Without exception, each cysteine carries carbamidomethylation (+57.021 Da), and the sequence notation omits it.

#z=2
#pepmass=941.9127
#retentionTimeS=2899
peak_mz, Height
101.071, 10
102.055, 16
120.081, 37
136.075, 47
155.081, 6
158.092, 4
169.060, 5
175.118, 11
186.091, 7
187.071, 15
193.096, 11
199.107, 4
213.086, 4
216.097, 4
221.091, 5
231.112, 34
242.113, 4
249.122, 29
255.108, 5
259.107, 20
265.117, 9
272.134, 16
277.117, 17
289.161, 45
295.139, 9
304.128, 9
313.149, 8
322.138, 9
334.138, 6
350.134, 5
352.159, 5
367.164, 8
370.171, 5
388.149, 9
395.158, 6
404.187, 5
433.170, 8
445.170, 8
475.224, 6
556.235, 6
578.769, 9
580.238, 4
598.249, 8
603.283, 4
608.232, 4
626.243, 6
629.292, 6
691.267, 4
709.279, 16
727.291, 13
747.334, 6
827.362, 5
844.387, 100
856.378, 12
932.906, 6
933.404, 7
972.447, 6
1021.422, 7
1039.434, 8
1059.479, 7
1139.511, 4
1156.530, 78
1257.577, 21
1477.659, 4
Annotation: 101.07 = imm Q; 102.06 = a1; 120.08 = imm F; 136.08 = imm Y; 155.08 = int PG; 158.09 = y1-NH3; 169.06 = int EG-H2O; 175.12 = y1; 187.07 = int EG; 193.10 = int GY-CO; 199.11 = int TP; 216.10 = int SQ; 221.09 = int GY; 242.11 = int PGS; 249.12 = a2; 259.11 = b2-H2O; 265.12 = int YT; 272.13 = y2-NH3; 277.12 = b2; 289.16 = y2; 295.14 = int PSQ-H2O; 304.13 = int GYT-H2O; 313.15 = int PSQ; 322.14 = int GYT; 334.14 = int FEG; 350.13 = int EGY; 370.17 = int SQPG; 388.15 = b3-H2O; 404.19 = y3; 445.17 = b4-H2O; 475.22 = y4; 556.24 = int PGSQAD; 578.77 = y11++; 598.25 = a5; 603.28 = y5; 608.23 = b5-H2O; 626.24 = b5; 629.29 = y12++; 709.28 = b6-H2O; 727.29 = b6; 747.33 = y7; 827.36 = y8-NH3; 844.39 = y8; 932.91 = prec-H2O++; 933.40 = prec-NH3++; 972.45 = y9; 1021.42 = b9-H2O; 1039.43 = b9; 1059.48 = y10; 1139.51 = y11-NH3; 1156.53 = y11; 1257.58 = y12; 1477.66 = y14
Assignment: EFEGYTPSQPGSQADNR (near certain)
Mods: none; Calculated mass: 1881.8129 Da; Intensity explained: 88%; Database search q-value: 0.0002; Neutral mass: 1881.811 Da; Residues the ladder does not order: E1-F2, G4-Y5, G11-S12

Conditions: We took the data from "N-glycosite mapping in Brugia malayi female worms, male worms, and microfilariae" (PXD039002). Sample organism: Brugia malayi. The sample: material: microfilariae; time: microfilariae; treatment: PNGase F deglycosylation in 18O water; extract: total tryptic peptides (no enrichment). enzyme=trypsin. The mass spectrometer used was Q Exactive, with HCD as the fragmentation method.